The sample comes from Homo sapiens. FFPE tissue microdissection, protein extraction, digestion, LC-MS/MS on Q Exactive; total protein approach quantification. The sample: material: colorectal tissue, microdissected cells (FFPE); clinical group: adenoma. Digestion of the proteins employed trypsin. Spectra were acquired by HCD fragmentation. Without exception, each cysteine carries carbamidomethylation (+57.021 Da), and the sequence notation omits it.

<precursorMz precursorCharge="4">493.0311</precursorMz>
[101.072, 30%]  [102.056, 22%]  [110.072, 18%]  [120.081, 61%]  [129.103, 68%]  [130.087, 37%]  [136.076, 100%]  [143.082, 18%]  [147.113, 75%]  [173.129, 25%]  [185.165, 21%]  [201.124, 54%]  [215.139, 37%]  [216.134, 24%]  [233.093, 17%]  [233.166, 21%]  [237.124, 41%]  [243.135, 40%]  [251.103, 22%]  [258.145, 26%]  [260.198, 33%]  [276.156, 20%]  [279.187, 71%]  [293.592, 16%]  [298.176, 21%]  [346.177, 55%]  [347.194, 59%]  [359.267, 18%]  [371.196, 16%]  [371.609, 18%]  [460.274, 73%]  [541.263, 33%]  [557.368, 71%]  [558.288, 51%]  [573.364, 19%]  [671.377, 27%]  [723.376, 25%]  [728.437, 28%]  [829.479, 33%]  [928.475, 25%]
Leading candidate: SKVDQIQEIVTGNPTVIK
Estimated confidence: 99%
Modifications: none
Elemental formula: C86H149N23O29
Protein: Ras GTPase-activating-like protein IQGAP1 (IQGAP1, P46940)
Protein positions: 1036-1053
Neutral mass: 1968.095 Da
Residues whose order the peaks leave open: S1-K2, V3-Q5, Q7-E8, I9-V10, G12-N13, P14-T15
Peak annotations:
ion	m/z
imm Q	101.072
imm E	102.056
y1-18	129.103
y1-17	130.087
y1	147.113
b2	216.134
int(VTG)	258.145
y2	260.198
y5(2+)	279.187
b3-17	298.176
y3	359.267
int(IQE)	371.196
b5-17	541.263
y5	557.368
b5	558.288
b6	671.377
y7	728.437
y8	829.479
b8	928.475